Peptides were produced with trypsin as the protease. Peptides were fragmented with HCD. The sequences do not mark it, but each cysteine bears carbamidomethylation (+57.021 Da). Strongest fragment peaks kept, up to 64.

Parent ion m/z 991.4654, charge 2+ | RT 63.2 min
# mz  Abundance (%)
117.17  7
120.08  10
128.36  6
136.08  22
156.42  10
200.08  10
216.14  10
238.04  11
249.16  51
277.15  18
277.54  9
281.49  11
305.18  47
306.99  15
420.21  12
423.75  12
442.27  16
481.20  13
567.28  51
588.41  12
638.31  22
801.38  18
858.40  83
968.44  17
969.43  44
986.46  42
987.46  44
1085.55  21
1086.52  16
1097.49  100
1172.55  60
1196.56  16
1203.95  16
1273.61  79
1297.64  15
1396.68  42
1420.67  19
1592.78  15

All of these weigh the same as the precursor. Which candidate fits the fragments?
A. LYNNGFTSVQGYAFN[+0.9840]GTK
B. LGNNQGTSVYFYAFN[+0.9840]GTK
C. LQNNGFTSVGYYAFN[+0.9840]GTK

Result: A, LYNNGFTSVQGYAFN[+0.9840]GTK.

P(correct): 0.99
What each peak is: y8 858.40 | y12 1273.61 | y11 1172.55 | y5 567.28 | a2 249.16 | y3 305.18 | y9-NH3 969.43 | y9 M+1 987.46 | y9 986.46 | immonium Y 136.08 | y6 638.31 | y13 1420.67 | y7 801.38 | b2 277.15 | y9-H2O 968.44 | y4 420.21 | immonium F 120.08